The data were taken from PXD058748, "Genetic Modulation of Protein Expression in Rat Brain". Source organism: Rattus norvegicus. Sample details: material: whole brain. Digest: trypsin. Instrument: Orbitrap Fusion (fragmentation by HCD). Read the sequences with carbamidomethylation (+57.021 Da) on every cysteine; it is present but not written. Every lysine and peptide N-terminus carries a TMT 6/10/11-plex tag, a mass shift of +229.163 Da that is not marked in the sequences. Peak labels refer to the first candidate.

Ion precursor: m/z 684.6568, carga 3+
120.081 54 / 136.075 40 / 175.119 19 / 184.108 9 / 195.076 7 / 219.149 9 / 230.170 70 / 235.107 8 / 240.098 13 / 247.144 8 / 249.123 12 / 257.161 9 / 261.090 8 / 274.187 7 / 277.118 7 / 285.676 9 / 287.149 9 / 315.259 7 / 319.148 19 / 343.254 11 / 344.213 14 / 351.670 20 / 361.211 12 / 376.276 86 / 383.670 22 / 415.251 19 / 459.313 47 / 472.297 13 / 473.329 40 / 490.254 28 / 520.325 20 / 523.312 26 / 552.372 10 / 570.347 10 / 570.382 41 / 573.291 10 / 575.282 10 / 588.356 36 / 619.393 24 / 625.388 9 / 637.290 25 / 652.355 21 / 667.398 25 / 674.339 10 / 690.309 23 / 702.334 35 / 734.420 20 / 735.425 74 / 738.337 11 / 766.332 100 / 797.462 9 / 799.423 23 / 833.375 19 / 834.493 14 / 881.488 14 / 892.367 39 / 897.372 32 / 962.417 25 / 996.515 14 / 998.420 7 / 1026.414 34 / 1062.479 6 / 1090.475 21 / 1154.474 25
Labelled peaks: 376.276 is y1 +K, 523.312 is y2 +M(+15.99), 652.355 is y3 +E, 799.423 is y4 +F, 361.211 is b1 +M, 490.254 is b2 +E, 637.290 is b3 +M(+15.99), 766.332 is b4 +E, 897.372 is b5 +M, 1026.414 is b6 +E, 1154.474 is b7 +Q, 459.313 is y2-CH4SO, 588.356 is y3-CH4SO, 735.425 is y4-CH4SO, 834.493 is y5-CH4SO, 573.291 is b3-CH4SO, 702.334 is b4-CH4SO, 833.375 is b5-CH4SO, 962.417 is b6-CH4SO, 1090.475 is b7-CH4SO, 738.337 is a4, 998.420 is a6, 120.081 is F immonium, 230.170 is whole tag
Best match: MEM(+15.99)EMEQVFEM(+15.99)K - 99%
Modified residues: oxidation on M3 and oxidation on M11; Monoisotopic mass: 2050.9489 Da; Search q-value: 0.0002; Precursor neutral mass: 2050.949 Da; Residues whose order the peaks leave open: none